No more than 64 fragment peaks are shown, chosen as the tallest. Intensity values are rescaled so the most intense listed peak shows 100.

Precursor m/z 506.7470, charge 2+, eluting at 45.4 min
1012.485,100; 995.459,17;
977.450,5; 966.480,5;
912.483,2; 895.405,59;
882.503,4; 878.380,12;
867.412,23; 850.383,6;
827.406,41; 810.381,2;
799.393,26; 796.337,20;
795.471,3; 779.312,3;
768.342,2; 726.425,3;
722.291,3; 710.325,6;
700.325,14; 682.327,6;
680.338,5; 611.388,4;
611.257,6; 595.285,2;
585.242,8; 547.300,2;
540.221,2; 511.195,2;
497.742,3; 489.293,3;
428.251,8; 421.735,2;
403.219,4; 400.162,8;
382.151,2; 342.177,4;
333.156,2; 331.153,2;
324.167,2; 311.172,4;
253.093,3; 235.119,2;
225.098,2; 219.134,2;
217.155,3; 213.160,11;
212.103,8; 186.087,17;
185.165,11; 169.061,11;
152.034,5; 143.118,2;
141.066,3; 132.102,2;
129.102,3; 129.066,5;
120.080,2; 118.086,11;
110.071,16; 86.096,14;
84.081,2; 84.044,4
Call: GQFDHPNVV
Probability: 99%
Chemical formula: C45H65N13O14
Theoretical neutral mass: 1011.4774 Da
Mass error: +2.0 ppm
Share of listed intensity explained: 64%
Backbone bonds with an ion: 5 of 8
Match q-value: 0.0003
From protein: Ephrin type-A receptor 7 (EPHA7, Q15375)
Residues: 687-695
Species: Homo sapiens
Measured neutral mass: 1011.479 Da
Stretches of unproven order: G1-Q2, D4-H5, P6-N7
Peak annotations:
1012.485,100 "precursor"; 995.459,17 "none";
977.450,5 "none"; 966.480,5 "none";
912.483,2 "none"; 895.405,59 "b8";
882.503,4 "none"; 878.380,12 "b8-NH3";
867.412,23 "a8"; 850.383,6 "none";
827.406,41 "y7"; 810.381,2 "y7-NH3";
799.393,26 "none"; 796.337,20 "b7";
795.471,3 "none"; 779.312,3 "b7-NH3";
768.342,2 "a7"; 726.425,3 "none";
722.291,3 "none"; 710.325,6 "none";
700.325,14 "none"; 682.327,6 "none";
680.338,5 "y6"; 611.388,4 "none";
611.257,6 "none"; 595.285,2 "none";
585.242,8 "b5"; 547.300,2 "none";
540.221,2 "none"; 511.195,2 "none";
497.742,3 "precursor-H2O^2"; 489.293,3 "none";
428.251,8 "y4"; 421.735,2 "none";
403.219,4 "none"; 400.162,8 "internal-FDH";
382.151,2 "none"; 342.177,4 "none";
333.156,2 "b3"; 331.153,2 "none";
324.167,2 "none"; 311.172,4 "internal-PNV";
253.093,3 "none"; 235.119,2 "none";
225.098,2 "none"; 219.134,2 "none";
217.155,3 "y2"; 213.160,11 "none";
212.103,8 "none"; 186.087,17 "b2";
185.165,11 "none"; 169.061,11 "b2-NH3";
152.034,5 "none"; 143.118,2 "none";
141.066,3 "none"; 132.102,2 "none";
129.102,3 "none"; 129.066,5 "none";
120.080,2 "imm F"; 118.086,11 "y1";
110.071,16 "imm H"; 86.096,14 "none";
84.081,2 "none"; 84.044,4 "imm Q-NH3"
Likely interfering peptide: KLIQQPSSI (2+, m/z 507.30): 132.10 (y1), 219.13 (y2), 403.22 (y4), 611.39 (b5), 795.47 (b7), 882.50 (b8)

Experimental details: The biological material was derived from Homo sapiens. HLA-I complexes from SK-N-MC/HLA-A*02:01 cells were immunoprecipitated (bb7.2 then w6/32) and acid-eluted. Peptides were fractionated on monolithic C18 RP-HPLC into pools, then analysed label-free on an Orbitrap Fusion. Sample conditions: run type: fraction series; strain: SK-N-MC expressing HLA-A*02:01; material: cells; health: Ewing sarcoma; treatment: untreated; extract: HLA class I peptides (bb7.2 immunoprecipitation); fraction: 5. No enzymatic digestion preceded the measurement of these peptides. The instrument in this experiment was Orbitrap Fusion.